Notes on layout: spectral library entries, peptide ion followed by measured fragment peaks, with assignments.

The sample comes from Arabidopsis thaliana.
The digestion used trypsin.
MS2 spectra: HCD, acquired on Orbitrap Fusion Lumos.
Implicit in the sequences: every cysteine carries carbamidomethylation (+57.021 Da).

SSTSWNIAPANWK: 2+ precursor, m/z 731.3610
129.102	49	y(1)-H2O+
136.075	50	?
141.102	21	?
147.112	37	y(1)+
159.091	27	imm W
169.097	35	?
171.148	22	?
175.118	24	?
178.347	58	?
183.112	18	?
183.149	80	?
191.117	20	?
200.139	75	?
201.123	27	?
211.144	50	?
228.134	55	?
229.117	17	?
258.108	21	b(3)-H2O+
262.118	18	?
277.117	15	?
283.141	16	?
286.140	20	?
294.180	31	?
312.191	31	?
314.171	41	?
315.202	58	?
316.164	20	y(2)-NH3+
345.140	14	b(4)-H2O+
374.170	21	?
391.197	23	?
445.209	21	?
447.237	16	y(3)+
612.856	18	?
615.325	100	y(5)+
621.864	25	?
626.389	22	?
627.392	23	?
686.361	81	y(6)+
703.397	19	?
733.346	30	?
799.447	26	y(7)+
802.464	41	?
817.445	24	?
889.435	45	?
904.483	64	?
913.491	34	y(8)+
930.533	22	?
931.531	27	?
935.541	21	?
939.443	24	?
958.553	29	?
1017.563	36	?
1030.575	21	?
1031.577	51	?
1032.584	59	?
1036.507	34	?
1072.598	36	?
1077.543	15	?
1099.578	15	y(9)+
1145.661	20	?
1146.614	21	?
1204.658	23	?
1235.661	34	?
1293.679	15	?
Estimated confidence: 99%

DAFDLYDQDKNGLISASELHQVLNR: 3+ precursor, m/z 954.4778
159.076	12	a(2)+
175.118	10	y(1)+
186.123	8	?
187.071	19	b(2)+
199.107	7	?
204.079	9	?
214.118	8	?
215.048	11	?
232.074	17	?
263.102	11	int(FD)
289.161	7	y(2)+
314.134	31	?
334.139	13	b(3)+
364.164	19	?
383.719	12	y(6)++
385.209	12	?
399.165	6	?
402.246	10	y(3)+
413.203	20	?
449.166	34	b(4)+
479.191	13	?
501.314	16	y(4)+
526.288	7	?
562.251	11	b(5)+
627.334	13	y(11)++
629.372	26	y(5)+
644.273	7	?
683.877	7	y(12)++
691.798	7	b(12)++
744.317	9	?
762.324	100	?
766.432	36	y(6)+
802.368	9	?
838.887	8	?
839.391	12	b(15)-H2O++
868.432	9	?
875.409	14	b(16)-NH3++
879.515	16	y(7)+
890.000	9	y(16)++
915.447	7	?
958.444	7	?
997.475	6	?
1003.032	7	y(18)-NH3++
1008.559	11	y(8)+
1022.451	9	?
1069.052	12	y(19)++
1087.488	8	?
1095.591	25	y(9)+
1150.584	14	y(20)++
1151.517	18	?
1152.491	9	?
1166.626	17	y(10)+
1200.570	10	?
1253.658	48	y(11)+
1264.588	20	?
1265.145	9	?
1325.635	10	?
1366.742	17	y(12)+
1382.586	8	b(12)+
1453.699	8	?
1478.665	7	?
1495.671	7	b(13)+
1536.843	7	y(14)+
1676.765	9	?
Estimated confidence: 99%

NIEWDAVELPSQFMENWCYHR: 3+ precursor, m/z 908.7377
159.092	16	imm W
171.113	10	int(AV)
175.119	28	y(1)+
178.356	25	?
183.113	15	?
187.071	11	int(DA)
200.140	100	a(2)+
201.124	12	int(VE-CO)
215.139	10	int(IE-CO)
216.099	9	int(SQ)
228.135	47	b(2)+
229.119	13	int(VE)
243.135	8	int(IE)
272.125	16	?
286.141	12	int(DAV)
295.142	8	int(PSQ-H2O)
300.157	14	int(AVE)
312.179	8	y(2)+
313.151	10	int(PSQ)
357.177	29	b(3)+
371.193	27	?
373.151	11	int(WDA)
413.147	18	?
415.185	13	int(DAVE)
470.261	19	?
474.235	10	?
484.187	9	?
635.274	15	y(4)+
678.362	14	?
752.389	10	?
821.359	12	y(5)+
827.852	33	y(12)++
865.497	89	?
884.399	8	y(13)++
891.474	42	?
935.401	22	y(6)+
985.499	9	?
1000.549	8	?
1001.549	9	?
1002.025	12	?
1017.535	11	?
1042.552	12	?
1043.058	28	?
1057.540	10	?
1058.553	14	?
1064.442	19	y(7)+
1069.540	10	?
1070.547	19	?
1074.559	9	?
1131.581	15	?
1195.482	27	y(8)+
1202.136	8	?
1232.628	11	?
1233.631	12	?
1266.166	9	?
1301.689	9	?
1314.629	8	?
1315.630	12	?
1342.550	24	y(9)+
1470.618	9	y(10)+
1557.639	14	y(11)+
1637.677	8	y(12)-NH3+
1654.689	87	y(12)+
1767.772	8	y(13)+
Estimated confidence: 99%

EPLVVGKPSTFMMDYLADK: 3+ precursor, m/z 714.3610
159.091	7	?
174.087	9	?
178.342	12	?
178.362	7	?
181.097	10	?
183.148	10	?
185.164	43	?
186.123	47	?
199.107	12	a(2)+
201.123	7	?
202.082	16	?
209.091	16	b(2)-H2O+
211.144	8	?
213.159	12	?
227.102	10	b(2)+
249.159	9	?
262.139	17	y(2)+
268.128	7	?
285.192	13	int(VGK)
286.123	8	?
289.161	11	?
294.181	33	?
322.176	8	b(3)-H2O+
333.177	23	y(3)+
347.135	17	?
357.193	8	?
365.145	50	?
385.190	17	?
393.250	55	?
402.247	6	?
421.244	40	b(4)-H2O+
446.260	13	y(4)+
489.278	17	?
498.268	16	?
520.312	11	b(5)-H2O+
570.325	6	?
609.325	21	y(5)+
615.296	7	?
636.347	36	?
709.822	26	y(12)++
724.353	28	y(6)+
735.415	28	?
773.868	8	y(13)++
774.369	10	y(13)++ isotope
802.381	19	y(14)++
810.321	6	?
851.917	28	y(15)++
855.394	38	y(7)+
864.460	23	?
897.466	6	?
901.444	6	y(16)++
901.952	9	y(16)++ isotope
933.487	7	?
951.490	100	?
972.547	6	?
986.434	28	y(8)+
1064.575	55	?
1068.576	7	?
1069.583	7	?
1133.503	13	y(9)+
1227.630	15	?
1234.553	11	y(10)+
1321.585	10	y(11)+
1418.632	63	y(12)+
Estimated confidence: 99%